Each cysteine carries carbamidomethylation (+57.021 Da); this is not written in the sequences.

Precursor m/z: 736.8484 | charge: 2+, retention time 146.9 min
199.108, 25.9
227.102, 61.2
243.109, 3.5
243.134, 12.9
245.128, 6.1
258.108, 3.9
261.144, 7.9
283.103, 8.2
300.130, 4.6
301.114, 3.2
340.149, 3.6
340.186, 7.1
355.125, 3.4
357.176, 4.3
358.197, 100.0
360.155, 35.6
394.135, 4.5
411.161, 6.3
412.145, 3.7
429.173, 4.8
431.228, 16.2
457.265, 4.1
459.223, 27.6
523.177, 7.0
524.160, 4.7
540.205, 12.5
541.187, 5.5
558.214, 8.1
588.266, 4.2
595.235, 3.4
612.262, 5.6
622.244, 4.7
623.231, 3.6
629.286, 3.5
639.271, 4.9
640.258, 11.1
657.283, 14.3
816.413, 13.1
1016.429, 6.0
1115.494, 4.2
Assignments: [(199.108, "internal PE-CO"), (227.102, "internal PE"), (243.109, "internal NQ"), (243.134, "y2-H2O+"), (245.128, "internal PF"), (258.108, "internal QE"), (261.144, "y2+"), (283.103, "b3-H2O+"), (300.130, "internal GNQ"), (301.114, "b3+"), (340.186, "y3-H2O+"), (357.176, "internal QEV"), (358.197, "y3+"), (360.155, "internal PFD"), (411.161, "b4-H2O+"), (412.145, "b4-NH3+"), (429.173, "b4+"), (457.265, "y4+"), (459.223, "internal VPFD"), (540.205, "b5-H2O+"), (541.187, "b5-NH3+"), (558.214, "b5+"), (629.286, "a6+"), (639.271, "b6-H2O+"), (640.258, "b6-NH3+"), (657.283, "b6+"), (816.413, "y7+"), (1016.429, "b9+"), (1115.494, "b10+")]
Suggested sequence: EGNQEVPFDVPEL (confidence 0.99)
Modified residues: none
Chemical formula: C65H97N15O24
Calculated monoisotopic mass: 1471.6831 Da
Precursor mass error: -0.6 ppm
Intensity explained: 87%
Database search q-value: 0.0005
Protein match: Leucine-rich PPR motif-containing protein, mitochondrial (LRPPRC, P42704)
Peptide ends: one end was not made by the enzyme
Order taken from the database: E1-N3, P7-D9, E12-L13

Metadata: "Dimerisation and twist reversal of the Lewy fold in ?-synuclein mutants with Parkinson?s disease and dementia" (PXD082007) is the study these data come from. Biological source: Homo sapiens. Experimental condition: material: brain; extract: sarkosyl-insoluble fraction; clinical group: Parkinson's disease; method: label-free LC-MS/MS, Q Exactive Plus. The sample was digested using trypsin. Fragmented using HCD.